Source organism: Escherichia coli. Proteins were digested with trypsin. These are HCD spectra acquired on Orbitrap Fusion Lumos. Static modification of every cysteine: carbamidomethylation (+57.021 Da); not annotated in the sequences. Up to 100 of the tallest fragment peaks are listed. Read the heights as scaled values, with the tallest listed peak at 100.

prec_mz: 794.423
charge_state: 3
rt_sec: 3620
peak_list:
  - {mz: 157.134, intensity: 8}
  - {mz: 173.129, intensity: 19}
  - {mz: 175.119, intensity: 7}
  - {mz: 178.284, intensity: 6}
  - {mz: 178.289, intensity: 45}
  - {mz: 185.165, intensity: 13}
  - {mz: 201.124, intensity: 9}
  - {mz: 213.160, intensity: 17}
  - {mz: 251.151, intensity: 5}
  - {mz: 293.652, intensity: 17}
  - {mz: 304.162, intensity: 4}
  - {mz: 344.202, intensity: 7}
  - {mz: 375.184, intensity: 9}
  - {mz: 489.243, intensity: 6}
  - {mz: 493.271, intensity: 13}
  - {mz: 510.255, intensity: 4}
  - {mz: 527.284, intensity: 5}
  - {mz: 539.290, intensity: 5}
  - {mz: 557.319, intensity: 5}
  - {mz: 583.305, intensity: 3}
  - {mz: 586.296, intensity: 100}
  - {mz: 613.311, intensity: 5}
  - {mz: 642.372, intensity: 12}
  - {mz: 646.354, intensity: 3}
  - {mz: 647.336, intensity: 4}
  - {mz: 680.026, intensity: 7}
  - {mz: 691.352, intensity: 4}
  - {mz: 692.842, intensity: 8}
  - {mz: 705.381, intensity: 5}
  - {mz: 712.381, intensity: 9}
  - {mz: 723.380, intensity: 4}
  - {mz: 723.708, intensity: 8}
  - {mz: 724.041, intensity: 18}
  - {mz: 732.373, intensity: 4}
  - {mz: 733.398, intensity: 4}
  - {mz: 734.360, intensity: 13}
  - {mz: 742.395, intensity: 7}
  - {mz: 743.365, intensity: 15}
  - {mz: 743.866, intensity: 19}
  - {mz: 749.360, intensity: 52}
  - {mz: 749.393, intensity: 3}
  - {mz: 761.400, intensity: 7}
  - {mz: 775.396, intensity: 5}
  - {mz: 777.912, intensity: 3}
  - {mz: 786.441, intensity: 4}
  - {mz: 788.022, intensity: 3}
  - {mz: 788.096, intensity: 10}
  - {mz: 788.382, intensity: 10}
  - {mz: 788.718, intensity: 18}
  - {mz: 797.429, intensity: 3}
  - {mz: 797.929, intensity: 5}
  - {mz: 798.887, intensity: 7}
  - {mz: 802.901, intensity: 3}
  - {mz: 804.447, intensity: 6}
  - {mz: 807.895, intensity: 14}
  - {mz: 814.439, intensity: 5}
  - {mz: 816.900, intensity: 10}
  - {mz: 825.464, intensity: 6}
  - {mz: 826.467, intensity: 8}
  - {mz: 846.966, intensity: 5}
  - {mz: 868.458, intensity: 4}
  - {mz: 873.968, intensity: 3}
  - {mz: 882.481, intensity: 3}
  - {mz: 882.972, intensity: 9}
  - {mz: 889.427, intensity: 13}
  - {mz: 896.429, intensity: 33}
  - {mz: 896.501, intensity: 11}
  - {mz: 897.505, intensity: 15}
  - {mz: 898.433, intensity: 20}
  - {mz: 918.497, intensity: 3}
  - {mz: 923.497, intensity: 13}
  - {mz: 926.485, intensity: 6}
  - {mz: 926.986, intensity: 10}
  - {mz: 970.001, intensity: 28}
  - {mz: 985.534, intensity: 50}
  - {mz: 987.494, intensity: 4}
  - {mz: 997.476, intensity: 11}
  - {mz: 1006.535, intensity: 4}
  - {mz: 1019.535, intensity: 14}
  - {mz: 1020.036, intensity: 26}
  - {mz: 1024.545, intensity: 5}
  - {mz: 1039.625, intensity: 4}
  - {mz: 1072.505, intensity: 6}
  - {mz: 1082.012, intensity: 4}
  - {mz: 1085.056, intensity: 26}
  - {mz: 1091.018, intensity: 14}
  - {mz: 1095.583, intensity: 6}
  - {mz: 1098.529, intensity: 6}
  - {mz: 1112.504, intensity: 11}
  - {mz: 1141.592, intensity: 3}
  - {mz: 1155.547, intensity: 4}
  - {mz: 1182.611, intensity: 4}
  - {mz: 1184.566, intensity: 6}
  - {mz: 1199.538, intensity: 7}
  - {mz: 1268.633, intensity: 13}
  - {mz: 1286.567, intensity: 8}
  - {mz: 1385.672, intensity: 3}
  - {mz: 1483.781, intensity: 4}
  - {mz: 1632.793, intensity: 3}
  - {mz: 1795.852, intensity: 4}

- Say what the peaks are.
  * 175.119 = y1 +R
* 646.354 = y6
* 775.396 = y7 +E
* 985.534 = y9 +PL
* 493.271 = y9 2+
* 557.319 = y10 2+ +K
* 642.372 = y12 2+ +GL
* 814.439 = y15 2+ +TQD
* 882.972 = y16 2+ +H
* 926.485 = y17 2+ +S
* 970.001 = y18 2+ +S
* 1019.535 = y19 2+ +V
* 680.026 = y19 3+
* 1085.056 = y20 2+ +M
* 723.708 = y20 3+
* 1141.592 = y21 2+ +L
* 761.400 = y21 3+
* 213.160 = b2 +VL
* 344.202 = b3 +M
* 1098.529 = b10
* 1155.547 = b11 +G
* 1268.633 = b12 +L
* 868.458 = b16 2+
* 873.968 = y16-H2O 2+
* 185.165 = a2
* 724.041 = y20 3+ isotope
* 926.986 = y17 2+ isotope
* 1020.036 = y19 2+ isotope

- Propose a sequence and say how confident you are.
  1) VLMVSSHTQDGLKPLEEALTGR, 99%
Probable co-eluting peptide: SIGATTHVGVTASSDTFYPGQER/3 at m/z 794.39, with b2 201.124, y2 304.162, y4 489.243, y5 586.296, y6 749.360, y7 896.429, b10 923.497, y8 997.476, b11 1024.545, b12 1095.583, y9 1112.504, b13 1182.611, y10 1199.538, y11 1286.567, b17 1632.793, b18 1795.852